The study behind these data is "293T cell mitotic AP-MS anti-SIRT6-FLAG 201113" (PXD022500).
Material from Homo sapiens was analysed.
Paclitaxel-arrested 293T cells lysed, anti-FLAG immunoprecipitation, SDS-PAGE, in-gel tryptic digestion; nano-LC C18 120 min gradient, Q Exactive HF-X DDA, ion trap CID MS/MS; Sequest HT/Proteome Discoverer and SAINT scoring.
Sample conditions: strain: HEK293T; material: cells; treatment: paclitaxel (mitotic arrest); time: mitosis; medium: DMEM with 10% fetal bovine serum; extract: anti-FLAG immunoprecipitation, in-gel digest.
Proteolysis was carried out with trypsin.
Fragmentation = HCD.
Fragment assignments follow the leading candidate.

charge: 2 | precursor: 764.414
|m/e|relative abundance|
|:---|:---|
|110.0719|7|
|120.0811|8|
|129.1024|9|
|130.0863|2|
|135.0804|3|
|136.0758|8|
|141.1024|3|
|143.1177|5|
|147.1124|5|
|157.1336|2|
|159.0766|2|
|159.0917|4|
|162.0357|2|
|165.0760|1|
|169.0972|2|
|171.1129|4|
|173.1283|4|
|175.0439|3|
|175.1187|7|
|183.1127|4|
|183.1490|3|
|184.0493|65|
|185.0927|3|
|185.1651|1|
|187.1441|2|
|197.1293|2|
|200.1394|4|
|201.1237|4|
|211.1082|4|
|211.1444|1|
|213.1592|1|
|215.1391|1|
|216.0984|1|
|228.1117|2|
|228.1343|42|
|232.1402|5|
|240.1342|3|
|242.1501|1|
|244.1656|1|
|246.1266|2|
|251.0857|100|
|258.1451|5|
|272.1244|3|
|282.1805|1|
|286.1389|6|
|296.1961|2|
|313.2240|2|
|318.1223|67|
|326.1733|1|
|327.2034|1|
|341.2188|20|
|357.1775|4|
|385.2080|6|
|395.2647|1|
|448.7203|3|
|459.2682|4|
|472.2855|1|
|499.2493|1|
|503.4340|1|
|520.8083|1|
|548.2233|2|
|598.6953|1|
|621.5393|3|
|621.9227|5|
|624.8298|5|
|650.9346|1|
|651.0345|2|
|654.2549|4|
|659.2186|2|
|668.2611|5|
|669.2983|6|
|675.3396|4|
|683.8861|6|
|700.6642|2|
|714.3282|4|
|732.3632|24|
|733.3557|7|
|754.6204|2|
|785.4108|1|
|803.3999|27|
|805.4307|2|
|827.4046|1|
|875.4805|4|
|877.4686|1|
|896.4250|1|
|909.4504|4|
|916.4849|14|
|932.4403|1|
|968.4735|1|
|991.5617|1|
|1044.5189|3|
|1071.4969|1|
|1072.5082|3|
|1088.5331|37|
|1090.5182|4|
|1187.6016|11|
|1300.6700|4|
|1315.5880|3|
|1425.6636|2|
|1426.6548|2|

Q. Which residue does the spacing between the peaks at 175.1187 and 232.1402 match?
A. The gap comes to 57.0215. The residue that fits is glycine (G), residue mass 57.0215.

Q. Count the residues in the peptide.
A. It has 14 residues.

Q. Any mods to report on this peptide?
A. Yes (carbamidomethylation on D5).

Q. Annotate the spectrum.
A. 175.12 is y1+, 232.14 is y2+, 459.27 is y4+, 675.34 is y6+, 732.36 is y7+, 803.40 is y8+, 916.48 is y9+, 1088.53 is y10+, 1187.60 is y11+, 228.13 is b2+, 341.22 is b3+, 1071.50 is y10-NH3+, 211.11 is b2-NH3+, 200.14 is a2+, 313.22 is a3+, 216.10 is internal AGS, 242.15 is internal LAG, 327.20 is internal NLV, 357.18 is internal D(+57.02)LA, 385.21 is internal LVD(+57.02), 499.25 is internal NLVD(+57.02)

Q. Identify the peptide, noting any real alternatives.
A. LNLVD(+57.02)LAGSENIGR (prob. 90%)

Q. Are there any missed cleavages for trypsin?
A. Missed sites: 0.

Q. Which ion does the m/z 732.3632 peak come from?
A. m/z: 732.3632 | Ion: y7+ | Description: the last 7 residues (GSENIGR), charge 1+

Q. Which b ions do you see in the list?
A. b2 and b3.